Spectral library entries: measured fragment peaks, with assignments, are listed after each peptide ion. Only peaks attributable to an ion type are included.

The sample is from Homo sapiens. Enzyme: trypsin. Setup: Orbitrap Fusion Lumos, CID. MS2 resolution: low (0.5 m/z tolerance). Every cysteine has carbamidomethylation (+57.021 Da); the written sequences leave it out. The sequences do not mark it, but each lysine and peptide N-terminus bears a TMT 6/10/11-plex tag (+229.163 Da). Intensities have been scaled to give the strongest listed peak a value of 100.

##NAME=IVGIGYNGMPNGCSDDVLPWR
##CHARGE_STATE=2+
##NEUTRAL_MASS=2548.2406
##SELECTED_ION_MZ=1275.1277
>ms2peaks
[442.37]=25 b2, [458.24]=33 y3, [499.36]=35 b3, [612.44]=38 b4, [669.47]=29 b5, [670.39]=76 y5, [671.39]=28 y5 13C, [785.48]=55 y6, [786.45]=36 y6 13C, [946.58]=32 b7,
[1003.55]=27 b8, [1004.53]=21 b8 13C, [1106.59]=31 a9, [1134.60]=83 b9, [1415.61]=100 y12, [1603.57]=27 y14, [1604.64]=27 y14 13C, [1764.84]=28 b15, [1879.78]=21 b16, [1880.73]=55 y16,
[1881.77]=32 y16 13C, [1937.72]=23 y17
Reliability: almost certain, 99%